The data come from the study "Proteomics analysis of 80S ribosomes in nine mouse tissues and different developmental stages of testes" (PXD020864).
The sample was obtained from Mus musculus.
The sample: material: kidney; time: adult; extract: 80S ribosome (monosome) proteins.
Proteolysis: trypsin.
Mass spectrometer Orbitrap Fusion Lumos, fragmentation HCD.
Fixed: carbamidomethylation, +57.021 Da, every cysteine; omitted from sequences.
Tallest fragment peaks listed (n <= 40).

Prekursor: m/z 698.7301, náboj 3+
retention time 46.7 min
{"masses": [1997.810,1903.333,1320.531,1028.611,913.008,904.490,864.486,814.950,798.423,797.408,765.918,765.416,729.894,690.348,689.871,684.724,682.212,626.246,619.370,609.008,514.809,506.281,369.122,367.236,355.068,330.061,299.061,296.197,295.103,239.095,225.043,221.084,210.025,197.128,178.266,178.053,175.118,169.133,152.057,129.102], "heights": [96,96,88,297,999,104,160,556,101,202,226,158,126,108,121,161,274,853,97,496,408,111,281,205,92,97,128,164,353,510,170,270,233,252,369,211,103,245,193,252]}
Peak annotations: 1028.611: y9, 514.809: y9++, 729.894: y13++, 765.416: y14++, 814.950: y15++, 864.486: y16++, 913.008: y17++, 609.008: y17+++, 367.236: b4, 904.490: y17-NH3++, 129.102: a2, 296.197: int PVV, 765.918: y14++ M+1
Ranking:
1. VGIPVVAVESDPKQLDTAKK, 90%
Precursor error: -2.3 ppm
Explained intensity: 42%
Cleavages seen: 6 of 19
Source protein: Peroxisomal bifunctional enzyme (Ehhadh, Q9DBM2)
Position in protein: 317-336
Neutral mass: 2093.168 Da
Order not fixed by the main ion series: V1-I3, V8-D11, P12-K20